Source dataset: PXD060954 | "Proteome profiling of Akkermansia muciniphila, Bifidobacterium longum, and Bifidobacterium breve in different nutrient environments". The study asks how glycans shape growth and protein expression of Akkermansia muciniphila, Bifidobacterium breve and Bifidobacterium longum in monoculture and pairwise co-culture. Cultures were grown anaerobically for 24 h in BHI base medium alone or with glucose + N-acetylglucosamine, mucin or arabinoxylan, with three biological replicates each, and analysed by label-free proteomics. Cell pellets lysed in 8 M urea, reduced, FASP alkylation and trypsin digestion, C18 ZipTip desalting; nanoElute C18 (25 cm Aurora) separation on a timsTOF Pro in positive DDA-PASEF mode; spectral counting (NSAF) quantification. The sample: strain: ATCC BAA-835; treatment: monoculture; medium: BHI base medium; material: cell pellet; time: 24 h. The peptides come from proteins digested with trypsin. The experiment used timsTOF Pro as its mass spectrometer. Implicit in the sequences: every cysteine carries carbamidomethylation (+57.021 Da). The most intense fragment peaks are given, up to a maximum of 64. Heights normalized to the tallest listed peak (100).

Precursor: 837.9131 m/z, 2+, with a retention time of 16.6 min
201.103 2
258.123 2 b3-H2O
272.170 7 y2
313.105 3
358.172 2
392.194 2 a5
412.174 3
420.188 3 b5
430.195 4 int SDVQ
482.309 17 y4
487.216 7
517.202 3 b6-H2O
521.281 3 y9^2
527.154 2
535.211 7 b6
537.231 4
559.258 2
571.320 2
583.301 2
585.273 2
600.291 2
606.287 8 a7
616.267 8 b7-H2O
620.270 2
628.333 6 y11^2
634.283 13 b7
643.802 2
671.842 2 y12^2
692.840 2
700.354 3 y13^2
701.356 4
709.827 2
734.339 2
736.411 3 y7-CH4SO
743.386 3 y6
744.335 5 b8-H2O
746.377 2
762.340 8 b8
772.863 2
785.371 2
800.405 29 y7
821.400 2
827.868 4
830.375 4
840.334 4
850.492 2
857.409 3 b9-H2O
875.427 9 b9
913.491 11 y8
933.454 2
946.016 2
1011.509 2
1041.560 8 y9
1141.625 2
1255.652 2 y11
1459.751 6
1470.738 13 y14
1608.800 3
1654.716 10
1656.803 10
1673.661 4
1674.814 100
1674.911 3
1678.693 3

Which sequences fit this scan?
GFAGSDVQIGNM(+15.99)PLPR - confident, 99%

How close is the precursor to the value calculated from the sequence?
With a calculated m/z of 837.9170, the error comes to -4.7 ppm.

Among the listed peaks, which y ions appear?
y2, y4, y6, y7, y8, y9, y11, y12, y13 and y14.

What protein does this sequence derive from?
TonB-dependent receptor (Amuc_0336, B2UMW9), residues 129 to 144.